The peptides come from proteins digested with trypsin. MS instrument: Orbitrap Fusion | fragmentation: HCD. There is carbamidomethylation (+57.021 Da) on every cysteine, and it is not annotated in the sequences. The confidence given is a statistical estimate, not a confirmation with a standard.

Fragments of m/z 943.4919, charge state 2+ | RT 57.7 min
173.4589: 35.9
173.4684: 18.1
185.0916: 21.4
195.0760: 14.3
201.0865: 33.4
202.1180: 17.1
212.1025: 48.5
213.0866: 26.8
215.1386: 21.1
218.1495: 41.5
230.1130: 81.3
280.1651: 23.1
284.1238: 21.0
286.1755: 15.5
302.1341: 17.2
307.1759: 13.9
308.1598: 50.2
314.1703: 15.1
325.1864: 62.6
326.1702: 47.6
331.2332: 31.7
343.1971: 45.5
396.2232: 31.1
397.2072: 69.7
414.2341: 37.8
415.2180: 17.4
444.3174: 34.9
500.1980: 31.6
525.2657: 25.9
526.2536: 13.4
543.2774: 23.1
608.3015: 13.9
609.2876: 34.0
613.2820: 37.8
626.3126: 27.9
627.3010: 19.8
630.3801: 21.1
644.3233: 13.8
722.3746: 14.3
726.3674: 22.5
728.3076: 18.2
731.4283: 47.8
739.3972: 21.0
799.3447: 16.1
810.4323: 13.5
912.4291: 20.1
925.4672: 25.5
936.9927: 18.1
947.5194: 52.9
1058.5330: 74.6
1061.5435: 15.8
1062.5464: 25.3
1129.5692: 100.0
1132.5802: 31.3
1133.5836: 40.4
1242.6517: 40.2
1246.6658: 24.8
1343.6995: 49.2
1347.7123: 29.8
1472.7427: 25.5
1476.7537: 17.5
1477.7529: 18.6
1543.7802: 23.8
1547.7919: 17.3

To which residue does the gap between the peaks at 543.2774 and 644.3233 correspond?
The gap equals 101.0459 and corresponds to threonine (T), which has a residue mass of 101.0477.

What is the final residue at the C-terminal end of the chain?
Lysine, symbol K.

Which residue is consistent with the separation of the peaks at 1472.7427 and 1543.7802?
gap=71.0375; residue=alanine (A); residue mass=71.0371

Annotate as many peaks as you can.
{"int. AE": 201.0865, "a2": 202.1180, "b2-H2O": 212.1025, "b2-NH3": 213.0866, "int. TL": 215.1386, "y2": 218.1495, "b2": 230.1130, "int. ADP": 284.1238, "int. TLA": 286.1755, "int. AET": 302.1341, "int. LAE": 314.1703, "b3-H2O": 325.1864, "b3-NH3": 326.1702, "y3": 331.2332, "b3": 343.1971, "b4-H2O": 396.2232, "b4-NH3": 397.2072, "b4": 414.2341, "int. TLAE": 415.2180, "y4": 444.3174, "int. PDTGE": 500.1980, "b5-H2O": 525.2657, "b5-NH3": 526.2536, "b5": 543.2774, "int. PDTGEI": 613.2820, "b6-H2O": 626.3126, "b6-NH3": 627.3010, "y6": 630.3801, "b6": 644.3233, "y7": 731.4283, "b7-H2O": 739.3972, "b8-H2O": 810.4323, "b9-H2O": 925.4672, "y10": 1058.5330, "y11": 1129.5692, "y12": 1242.6517, "y13": 1343.6995, "y14": 1472.7427, "y15": 1543.7802}

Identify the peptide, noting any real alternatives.
QTLAETLADPDTGEIIAK
Certainty: 99%

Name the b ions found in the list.
b2, b3, b4, b5 and b6.

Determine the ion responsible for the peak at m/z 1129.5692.
You are looking at y11 at m/z 1129.5692, which corresponds to the last 11 residues (ADPDTGEIIAK), charge 1+.

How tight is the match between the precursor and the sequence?
The mass error is +0.6 ppm, as the calculated m/z is 943.4913.

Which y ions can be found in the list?
y2, y3, y4, y6, y7, y10, y11, y12, y13, y14 and y15.